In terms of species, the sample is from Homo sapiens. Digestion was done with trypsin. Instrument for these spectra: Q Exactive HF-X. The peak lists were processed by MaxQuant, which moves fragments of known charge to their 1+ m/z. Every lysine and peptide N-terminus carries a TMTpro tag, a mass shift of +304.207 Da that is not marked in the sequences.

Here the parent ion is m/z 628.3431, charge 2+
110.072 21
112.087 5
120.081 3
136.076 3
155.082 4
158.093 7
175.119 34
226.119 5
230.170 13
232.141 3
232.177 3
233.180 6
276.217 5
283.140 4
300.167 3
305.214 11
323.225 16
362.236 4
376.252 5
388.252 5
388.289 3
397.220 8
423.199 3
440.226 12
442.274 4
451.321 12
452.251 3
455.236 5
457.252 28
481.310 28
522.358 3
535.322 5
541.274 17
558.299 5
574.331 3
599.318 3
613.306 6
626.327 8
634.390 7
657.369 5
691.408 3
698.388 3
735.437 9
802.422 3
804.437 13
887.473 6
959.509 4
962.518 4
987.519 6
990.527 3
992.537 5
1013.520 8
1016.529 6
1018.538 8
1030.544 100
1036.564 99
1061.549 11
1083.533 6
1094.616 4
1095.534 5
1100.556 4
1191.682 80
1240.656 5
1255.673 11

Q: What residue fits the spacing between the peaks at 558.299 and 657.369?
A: A gap of 99.070 fits valine (V), residue mass 99.068.

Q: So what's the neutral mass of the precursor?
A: Neutral mass = 2 × (m/z − 1.00728) = 1254.672 Da.

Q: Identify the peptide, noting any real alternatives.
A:
1) M(ox)FVTPGAGR (prob. 0.99)

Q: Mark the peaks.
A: 175.119 = y1+ +R | 232.141 = y2+ +G | 457.252 = y5+ +PGA | 558.299 = y6+ +T | 657.369 = y7+ +V | 804.437 = y8+ +F | 452.251 = b1+ +M(ox) | 599.318 = b2+ +F | 698.388 = b3+ +V | 158.093 = y1-NH3+ | 440.226 = y5-NH3+ | 541.274 = y6-NH3+ | 535.322 = b2-CH4SO+ | 634.390 = b3-CH4SO+ | 735.437 = b4-CH4SO+ | 1255.673 = p+ | 112.087 = imm R-NH3 | 120.081 = imm F | 305.214 = tag ion

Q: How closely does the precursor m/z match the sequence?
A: The calculated m/z is 628.3430, so the error is +0.1 ppm.

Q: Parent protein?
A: Dihydropyrimidinase-related protein 4 (DPYSL4, O14531), residues 459 to 467.